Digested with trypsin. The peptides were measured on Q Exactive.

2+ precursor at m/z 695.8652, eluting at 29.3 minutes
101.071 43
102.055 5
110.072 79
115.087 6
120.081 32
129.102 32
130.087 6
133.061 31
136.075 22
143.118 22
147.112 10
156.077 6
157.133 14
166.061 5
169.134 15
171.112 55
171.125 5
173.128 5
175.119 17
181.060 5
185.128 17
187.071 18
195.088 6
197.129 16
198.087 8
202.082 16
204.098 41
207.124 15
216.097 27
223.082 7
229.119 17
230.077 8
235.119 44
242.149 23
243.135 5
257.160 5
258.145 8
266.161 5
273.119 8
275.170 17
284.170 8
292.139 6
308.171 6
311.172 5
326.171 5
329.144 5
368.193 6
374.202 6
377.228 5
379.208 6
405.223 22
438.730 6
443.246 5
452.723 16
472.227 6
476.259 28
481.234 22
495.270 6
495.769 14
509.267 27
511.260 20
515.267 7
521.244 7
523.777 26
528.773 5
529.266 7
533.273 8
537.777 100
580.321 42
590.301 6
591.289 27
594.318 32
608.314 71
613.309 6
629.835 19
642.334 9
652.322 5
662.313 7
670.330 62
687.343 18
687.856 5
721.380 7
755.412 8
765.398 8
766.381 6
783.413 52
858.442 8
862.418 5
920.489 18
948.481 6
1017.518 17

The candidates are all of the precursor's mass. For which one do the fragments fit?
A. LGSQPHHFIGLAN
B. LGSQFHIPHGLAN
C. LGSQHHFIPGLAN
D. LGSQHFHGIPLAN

Choose B, LGSQFHIPHGLAN. Matching b and y ions: 11 for A, 15 for B, 11 for C and 8 for D.

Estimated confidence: 99%
Peak annotations: 101.07 [imm(Q)], 110.07 [imm(H)], 120.08 [imm(F)], 133.06 [y1], 143.12 [a2], 157.13 [internal-LA-CO], 171.11 [b2], 185.13 [internal-LA], 187.07 [y2-NH3], 195.09 [internal-HG], 198.09 [internal-SQ-H2O], 204.10 [y2], 207.12 [internal-PH-CO], 216.10 [internal-SQ], 235.12 [internal-PH], 242.15 [internal-GLA], 258.15 [b3], 273.12 [internal-GSQ], 292.14 [internal-PHG], 308.17 [internal-HGL], 368.19 [b4-H2O], 374.20 [y4], 379.21 [internal-HGLA], 405.22 [internal-IPHG], 476.26 [internal-PHGLA], 495.27 [internal-FHIP], 509.27 [b9^2], 511.26 [y5], 515.27 [b5-H2O], 528.77 [b10-H2O^2], 529.27 [b10-NH3^2], 533.27 [b5], 537.78 [b10^2], 591.29 [y6-NH3], 594.32 [b11^2], 608.31 [y6], 629.84 [b12^2], 642.33 [a6], 652.32 [b6-H2O], 670.33 [b6], 687.34 [p-NH3^2], 765.40 [b7-H2O], 766.38 [b7-NH3], 783.41 [b7], 1017.52 [b9]